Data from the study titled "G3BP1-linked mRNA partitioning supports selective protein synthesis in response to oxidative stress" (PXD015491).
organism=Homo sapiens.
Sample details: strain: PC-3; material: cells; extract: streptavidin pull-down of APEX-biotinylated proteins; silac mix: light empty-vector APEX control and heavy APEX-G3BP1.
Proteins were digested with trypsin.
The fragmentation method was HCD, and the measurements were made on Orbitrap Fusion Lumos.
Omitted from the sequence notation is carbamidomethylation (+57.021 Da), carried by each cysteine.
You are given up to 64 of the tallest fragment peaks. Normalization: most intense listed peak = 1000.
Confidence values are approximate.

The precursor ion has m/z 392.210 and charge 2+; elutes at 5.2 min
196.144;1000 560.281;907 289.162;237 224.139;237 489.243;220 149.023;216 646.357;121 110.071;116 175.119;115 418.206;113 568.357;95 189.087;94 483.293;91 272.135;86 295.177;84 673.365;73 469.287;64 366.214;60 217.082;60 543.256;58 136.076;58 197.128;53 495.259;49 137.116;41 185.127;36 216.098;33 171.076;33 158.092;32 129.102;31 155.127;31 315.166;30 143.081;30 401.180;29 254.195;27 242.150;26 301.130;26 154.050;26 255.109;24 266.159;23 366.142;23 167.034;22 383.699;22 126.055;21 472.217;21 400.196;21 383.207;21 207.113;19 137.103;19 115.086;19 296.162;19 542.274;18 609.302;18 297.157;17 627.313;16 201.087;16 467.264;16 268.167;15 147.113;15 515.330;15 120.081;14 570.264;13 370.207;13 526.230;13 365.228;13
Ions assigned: nothing assigned
Likeliest peptide: unknown
Observed mass: 782.405 Da